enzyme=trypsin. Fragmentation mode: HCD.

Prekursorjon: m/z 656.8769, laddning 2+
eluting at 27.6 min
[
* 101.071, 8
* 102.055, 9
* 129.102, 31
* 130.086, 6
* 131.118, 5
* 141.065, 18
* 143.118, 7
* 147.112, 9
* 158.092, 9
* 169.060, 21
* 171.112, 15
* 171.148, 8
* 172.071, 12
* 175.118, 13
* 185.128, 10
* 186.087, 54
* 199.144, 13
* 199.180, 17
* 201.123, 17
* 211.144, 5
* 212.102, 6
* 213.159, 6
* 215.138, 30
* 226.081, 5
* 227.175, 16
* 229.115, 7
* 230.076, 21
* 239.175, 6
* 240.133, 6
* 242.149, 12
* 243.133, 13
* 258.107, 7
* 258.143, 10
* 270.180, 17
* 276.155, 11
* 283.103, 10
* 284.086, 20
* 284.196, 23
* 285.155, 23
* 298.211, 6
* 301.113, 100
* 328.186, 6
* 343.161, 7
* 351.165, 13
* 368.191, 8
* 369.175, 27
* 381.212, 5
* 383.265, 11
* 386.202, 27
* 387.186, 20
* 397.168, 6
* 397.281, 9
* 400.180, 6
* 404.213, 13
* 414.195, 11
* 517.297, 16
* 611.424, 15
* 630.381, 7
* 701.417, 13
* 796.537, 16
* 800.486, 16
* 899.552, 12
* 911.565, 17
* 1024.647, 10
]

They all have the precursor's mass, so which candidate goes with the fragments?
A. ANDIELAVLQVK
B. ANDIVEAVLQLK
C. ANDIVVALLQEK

C, sequence ANDIVVALLQEK.

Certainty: 99%
Assignments: 301.113 [b3], 186.087 [b2], 129.102 [y1-H2O], 386.202 [y3-H2O], 284.196 [VAL internal], 169.060 [b2-NH3], 230.076 [ND internal], 387.186 [y3-NH3], 284.086 [b3-NH3], 270.180 [VVA internal], 199.180 [LL-CO internal], 517.297 [y4], 800.486 [y7], 227.175 [LL internal], 171.112 [VA internal], 701.417 [y6], 199.144 [VV internal], 404.213 [y3], 242.149 [LQ internal], 899.552 [y8], 414.195 [b4], 383.265 [IVVA internal], 276.155 [y2], 185.128 [AL internal], 283.103 [b3-H2O], 258.143 [y2-H2O], 102.055 [imm. E], 147.112 [y1], 158.092 [a2], 397.281 [VALL internal], 101.071 [imm. Q], 171.148 [VV-CO internal], 258.107 [QE internal], 630.381 [y5], 343.161 [NDI internal], 143.118 [VA-CO internal], 298.211 [ALL internal], 130.086 [y1-NH3], 397.168 [b4-NH3], 328.186 [DIV internal], 213.159 [IV internal]